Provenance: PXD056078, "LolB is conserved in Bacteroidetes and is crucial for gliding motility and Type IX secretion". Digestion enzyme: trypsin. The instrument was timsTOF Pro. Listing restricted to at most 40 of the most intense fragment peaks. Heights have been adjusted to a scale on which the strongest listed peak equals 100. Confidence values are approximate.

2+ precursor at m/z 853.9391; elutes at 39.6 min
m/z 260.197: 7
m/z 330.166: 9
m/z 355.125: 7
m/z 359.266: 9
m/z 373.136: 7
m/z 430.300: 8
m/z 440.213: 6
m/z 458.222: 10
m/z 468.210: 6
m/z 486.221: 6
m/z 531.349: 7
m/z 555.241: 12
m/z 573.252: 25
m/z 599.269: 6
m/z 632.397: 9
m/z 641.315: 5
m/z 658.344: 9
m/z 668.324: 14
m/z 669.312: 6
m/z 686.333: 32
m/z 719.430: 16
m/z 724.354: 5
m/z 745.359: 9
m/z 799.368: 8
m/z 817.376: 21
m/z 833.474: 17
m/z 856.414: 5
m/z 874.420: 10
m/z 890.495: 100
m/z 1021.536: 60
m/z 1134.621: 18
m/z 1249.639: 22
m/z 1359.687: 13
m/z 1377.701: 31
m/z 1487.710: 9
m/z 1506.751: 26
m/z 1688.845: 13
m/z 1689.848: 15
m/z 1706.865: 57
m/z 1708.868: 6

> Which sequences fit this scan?
SLEQDLMGNSTTAVIK [high, 99%]

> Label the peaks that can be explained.
260.197 is y2 | 359.266 is y3 | 430.300 is y4 | 531.349 is y5 | 632.397 is y6 | 719.430 is y7 | 833.474 is y8 | 890.495 is y9 | 1021.536 is y10 | 1134.621 is y11 | 1249.639 is y12 | 1377.701 is y13 | 1506.751 is y14 | 330.166 is b3 | 458.222 is b4 | 573.252 is b5 | 686.333 is b6 | 817.376 is b7 | 1359.687 is y13-H2O | 745.359 is y14-NH3++ | 440.213 is b4-H2O | 555.241 is b5-H2O | 668.324 is b6-H2O | 669.312 is b6-NH3 | 799.368 is b7-H2O | 658.344 is a6 | 1706.865 is p | 355.125 is int. EQD-H2O | 373.136 is int. EQD | 486.221 is int. LEQD

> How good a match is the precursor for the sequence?
Theory gives m/z 853.9351; the error is then +4.7 ppm.

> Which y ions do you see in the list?
y2, y3, y4, y5, y6, y7, y8, y9, y10, y11, y12, y13 and y14.

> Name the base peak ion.
Identity of m/z 890.495: y9 - the last 9 residues (GNSTTAVIK), charge 1+.

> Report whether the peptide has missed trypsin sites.
No site was missed.